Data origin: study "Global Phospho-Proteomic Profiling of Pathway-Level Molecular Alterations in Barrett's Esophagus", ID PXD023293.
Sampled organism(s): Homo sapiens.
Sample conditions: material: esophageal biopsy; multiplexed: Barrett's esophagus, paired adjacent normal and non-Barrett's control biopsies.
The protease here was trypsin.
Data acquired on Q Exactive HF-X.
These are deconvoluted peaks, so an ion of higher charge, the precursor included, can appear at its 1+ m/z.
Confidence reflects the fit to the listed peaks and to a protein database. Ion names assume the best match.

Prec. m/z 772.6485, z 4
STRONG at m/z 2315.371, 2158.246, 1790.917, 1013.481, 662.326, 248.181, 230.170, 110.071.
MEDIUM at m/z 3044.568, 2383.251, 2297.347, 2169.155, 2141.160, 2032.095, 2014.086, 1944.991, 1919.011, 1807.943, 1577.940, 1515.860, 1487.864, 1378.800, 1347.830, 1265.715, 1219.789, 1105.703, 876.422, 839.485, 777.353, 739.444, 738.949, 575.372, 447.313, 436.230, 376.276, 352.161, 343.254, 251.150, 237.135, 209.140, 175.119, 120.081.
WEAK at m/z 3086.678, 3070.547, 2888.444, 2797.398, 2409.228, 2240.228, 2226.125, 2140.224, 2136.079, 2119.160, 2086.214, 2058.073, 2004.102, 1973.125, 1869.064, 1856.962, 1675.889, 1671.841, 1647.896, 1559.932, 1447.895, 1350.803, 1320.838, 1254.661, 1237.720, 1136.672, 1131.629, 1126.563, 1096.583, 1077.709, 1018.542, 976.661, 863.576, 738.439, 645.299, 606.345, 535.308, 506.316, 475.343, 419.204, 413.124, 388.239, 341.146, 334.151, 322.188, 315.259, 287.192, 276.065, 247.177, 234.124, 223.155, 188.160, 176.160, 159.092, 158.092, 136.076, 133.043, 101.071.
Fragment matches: 175.119 is y_1 +R; 322.188 is y_2 +F; 436.230 is y_3 +N; 662.326 is y_5 +PE; 777.353 is y_6 +D; 876.422 is y_7 +V; 1013.481 is y_8 +H; 1126.563 is y_9 +L; 287.192 is b_1 +(+229.16)-G; 388.239 is b_2 +T; 535.308 is b_3 +F; 158.092 is y_1-NH3; 419.204 is y_3-NH3; 645.299 is y_5-NH3; 1944.991 is b_13-NH3; 2058.073 is b_14-NH3; 2409.228 is b_17-NH3; 341.146 is internal-PEN; 352.161 is internal-HVD; 413.124 is internal-HC(+57.02)D; 101.071 is imm Q; 110.071 is imm H; 120.081 is imm F; 133.043 is imm C(cam); 230.170 is cleaved tag
Best match: (+229.16)-GTFSQLSELHC(+57.02)DK(+229.16)LHVDPENFR (0.99)
Theoretical neutral mass: 3086.5649 Da
Intensity explained: 34%
Bond coverage: 11 of 21
Species: Homo sapiens
Observed mass: 3086.565 Da
Order not shown by the fragments: S4-K13, P18-E19